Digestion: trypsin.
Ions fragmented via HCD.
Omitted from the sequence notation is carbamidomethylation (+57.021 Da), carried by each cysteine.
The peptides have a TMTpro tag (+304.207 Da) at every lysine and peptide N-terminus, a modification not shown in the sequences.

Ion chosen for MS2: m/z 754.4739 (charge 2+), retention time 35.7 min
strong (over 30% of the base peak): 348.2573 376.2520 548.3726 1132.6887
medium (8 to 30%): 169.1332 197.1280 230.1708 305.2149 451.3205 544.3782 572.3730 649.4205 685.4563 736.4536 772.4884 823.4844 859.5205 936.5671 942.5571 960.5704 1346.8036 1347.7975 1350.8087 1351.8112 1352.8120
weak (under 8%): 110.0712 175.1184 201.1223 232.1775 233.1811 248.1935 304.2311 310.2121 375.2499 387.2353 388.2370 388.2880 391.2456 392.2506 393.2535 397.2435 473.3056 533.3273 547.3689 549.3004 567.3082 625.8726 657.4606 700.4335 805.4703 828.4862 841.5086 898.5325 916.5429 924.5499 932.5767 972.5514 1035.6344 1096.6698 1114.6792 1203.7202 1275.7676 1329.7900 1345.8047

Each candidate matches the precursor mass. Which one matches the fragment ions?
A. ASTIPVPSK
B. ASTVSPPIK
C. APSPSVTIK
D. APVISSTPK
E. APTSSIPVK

APVISSTPK, listed as D. The number of matched b and y ions is 3 for A, 3 for B, 5 for C, 15 for D and 5 for E.

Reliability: 99%
Peaks accounted for: 451.3205 (y1), 548.3726 (y2), 649.4205 (y3), 736.4536 (y4), 823.4844 (y5), 936.5671 (y6), 1035.6344 (y7), 1132.6887 (y8), 376.2520 (b1), 473.3056 (b2), 572.3730 (b3), 685.4563 (b4), 772.4884 (b5), 859.5205 (b6), 960.5704 (b7), 805.4703 (y5-H2O), 1114.6792 (y8-H2O), 841.5086 (b6-H2O), 942.5571 (b7-H2O), 348.2573 (a1), 544.3782 (a3), 657.4606 (a4), 932.5767 (a7), 169.1332 (internal-PV-CO), 197.1280 (internal-PV), 201.1223 (internal-IS), 310.2121 (internal-PVI), 397.2435 (internal-PVIS), 305.2149 (intact tag)